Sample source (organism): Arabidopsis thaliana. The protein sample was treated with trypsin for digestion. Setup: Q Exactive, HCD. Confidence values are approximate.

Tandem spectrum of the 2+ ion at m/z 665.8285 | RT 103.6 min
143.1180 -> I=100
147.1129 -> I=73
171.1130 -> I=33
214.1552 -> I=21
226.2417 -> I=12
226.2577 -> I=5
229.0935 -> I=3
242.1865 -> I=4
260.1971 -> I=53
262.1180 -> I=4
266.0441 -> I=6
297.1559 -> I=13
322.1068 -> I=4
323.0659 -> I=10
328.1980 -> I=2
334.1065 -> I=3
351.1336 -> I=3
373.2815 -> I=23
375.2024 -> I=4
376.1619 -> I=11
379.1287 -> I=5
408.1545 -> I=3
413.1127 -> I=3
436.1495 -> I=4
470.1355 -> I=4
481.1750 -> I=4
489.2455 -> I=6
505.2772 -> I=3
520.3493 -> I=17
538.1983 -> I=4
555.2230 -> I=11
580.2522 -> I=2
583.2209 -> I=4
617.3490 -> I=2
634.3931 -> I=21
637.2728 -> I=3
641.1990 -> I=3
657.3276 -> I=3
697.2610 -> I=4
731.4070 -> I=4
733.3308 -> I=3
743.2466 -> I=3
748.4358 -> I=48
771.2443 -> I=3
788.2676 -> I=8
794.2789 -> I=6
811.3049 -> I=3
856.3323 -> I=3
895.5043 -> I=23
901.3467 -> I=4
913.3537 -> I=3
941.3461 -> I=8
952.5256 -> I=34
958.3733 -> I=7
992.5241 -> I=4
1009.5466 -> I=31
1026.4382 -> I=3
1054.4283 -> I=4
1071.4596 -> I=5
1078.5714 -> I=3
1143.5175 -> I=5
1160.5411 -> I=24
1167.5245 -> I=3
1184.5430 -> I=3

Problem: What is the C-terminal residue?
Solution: It is lysine (K).

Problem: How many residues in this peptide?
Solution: A total of 12 residues.

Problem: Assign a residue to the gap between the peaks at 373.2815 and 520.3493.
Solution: The step is 147.0678; phenylalanine (F) has residue mass 147.0684 and matches it.

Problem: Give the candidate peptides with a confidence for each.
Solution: GLC(+47.98)GGFNNFIIK (fairly confident)

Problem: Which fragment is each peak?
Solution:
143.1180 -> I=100 a2
147.1129 -> I=73 y1
171.1130 -> I=33 b2
214.1552 -> I=21 ?
226.2417 -> I=12 ?
226.2577 -> I=5 ?
229.0935 -> I=3 internal NN
242.1865 -> I=4 y2-H2O
260.1971 -> I=53 y2
262.1180 -> I=4 internal FN
266.0441 -> I=6 internal C(+47.98)GG
297.1559 -> I=13 ?
322.1068 -> I=4 b3
323.0659 -> I=10 ?
328.1980 -> I=2 ?
334.1065 -> I=3 ?
351.1336 -> I=3 a4
373.2815 -> I=23 y3
375.2024 -> I=4 internal NFI
376.1619 -> I=11 internal FNN
379.1287 -> I=5 b4
408.1545 -> I=3 a5
413.1127 -> I=3 internal C(+47.98)GGF
436.1495 -> I=4 b5
470.1355 -> I=4 ?
481.1750 -> I=4 ?
489.2455 -> I=6 internal NNFI
505.2772 -> I=3 y9^2
520.3493 -> I=17 y4
538.1983 -> I=4 ?
555.2230 -> I=11 a6
580.2522 -> I=2 ?
583.2209 -> I=4 b6
617.3490 -> I=2 ?
634.3931 -> I=21 y5
637.2728 -> I=3 ?
641.1990 -> I=3 ?
657.3276 -> I=3 ?
697.2610 -> I=4 b7
731.4070 -> I=4 y6-NH3
733.3308 -> I=3 ?
743.2466 -> I=3 ?
748.4358 -> I=48 y6
771.2443 -> I=3 ?
788.2676 -> I=8 ?
794.2789 -> I=6 b8-NH3
811.3049 -> I=3 b8
856.3323 -> I=3 ?
895.5043 -> I=23 y7
901.3467 -> I=4 ?
913.3537 -> I=3 ?
941.3461 -> I=8 b9-NH3
952.5256 -> I=34 y8
958.3733 -> I=7 b9
992.5241 -> I=4 y9-NH3
1009.5466 -> I=31 y9
1026.4382 -> I=3 ?
1054.4283 -> I=4 b10-NH3
1071.4596 -> I=5 b10
1078.5714 -> I=3 ?
1143.5175 -> I=5 y10-NH3
1160.5411 -> I=24 y10
1167.5245 -> I=3 b11-NH3
1184.5430 -> I=3 b11

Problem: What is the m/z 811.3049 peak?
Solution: The peak at m/z 811.3049 is assigned to b8, which represents the first 8 residues (GLCGGFNN), charge 1+.